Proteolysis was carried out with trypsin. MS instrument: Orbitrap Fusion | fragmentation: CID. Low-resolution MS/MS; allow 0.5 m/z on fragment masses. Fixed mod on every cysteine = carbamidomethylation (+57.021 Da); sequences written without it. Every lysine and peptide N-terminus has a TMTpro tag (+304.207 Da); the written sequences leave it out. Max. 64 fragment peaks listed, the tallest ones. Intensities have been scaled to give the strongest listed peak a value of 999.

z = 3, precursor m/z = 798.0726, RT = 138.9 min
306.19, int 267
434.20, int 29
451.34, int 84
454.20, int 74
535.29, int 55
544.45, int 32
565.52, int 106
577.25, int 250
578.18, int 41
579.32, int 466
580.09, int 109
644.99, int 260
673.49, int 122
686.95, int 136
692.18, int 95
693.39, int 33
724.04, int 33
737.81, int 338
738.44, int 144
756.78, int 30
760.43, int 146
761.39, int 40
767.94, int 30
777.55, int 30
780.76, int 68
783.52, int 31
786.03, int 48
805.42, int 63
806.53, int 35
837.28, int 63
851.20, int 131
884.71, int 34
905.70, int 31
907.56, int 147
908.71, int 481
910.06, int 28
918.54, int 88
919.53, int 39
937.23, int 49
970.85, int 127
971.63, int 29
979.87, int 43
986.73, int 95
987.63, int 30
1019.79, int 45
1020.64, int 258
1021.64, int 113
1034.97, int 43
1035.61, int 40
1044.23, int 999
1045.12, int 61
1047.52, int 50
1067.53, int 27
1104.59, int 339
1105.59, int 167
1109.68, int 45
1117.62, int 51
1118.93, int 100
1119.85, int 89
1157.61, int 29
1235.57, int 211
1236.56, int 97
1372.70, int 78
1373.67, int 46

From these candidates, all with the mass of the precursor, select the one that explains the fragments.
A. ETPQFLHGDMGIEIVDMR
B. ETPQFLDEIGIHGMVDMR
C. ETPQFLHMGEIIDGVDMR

C
Looking at matched b and y ions, we get 16 for A, 13 for B and 27 for C.

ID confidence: high, 99%
What each peak is: 306.19 -> y2, 434.20 -> b1, 535.29 -> b2, 577.25 -> y5, 578.18 -> y5 isotope, 579.32 -> b7 2+, 644.99 -> b8 2+, 673.49 -> b9 2+, 686.95 -> y12 2+, 692.18 -> y6, 737.81 -> b10 2+, 760.43 -> b4, 761.39 -> b4 isotope, 805.42 -> y7, 806.53 -> y7 isotope, 851.20 -> b12 2+, 907.56 -> b5, 908.71 -> b13 2+, 918.54 -> y8, 919.53 -> y8 isotope, 937.23 -> b14 2+, 986.73 -> b15 2+, 1020.64 -> b6, 1021.64 -> b6 isotope, 1044.23 -> b16 2+, 1047.52 -> y9, 1104.59 -> y10, 1105.59 -> y10 isotope, 1109.68 -> b17 2+, 1157.61 -> b7, 1235.57 -> y11, 1236.56 -> y11 isotope, 1372.70 -> y12, 1373.67 -> y12 isotope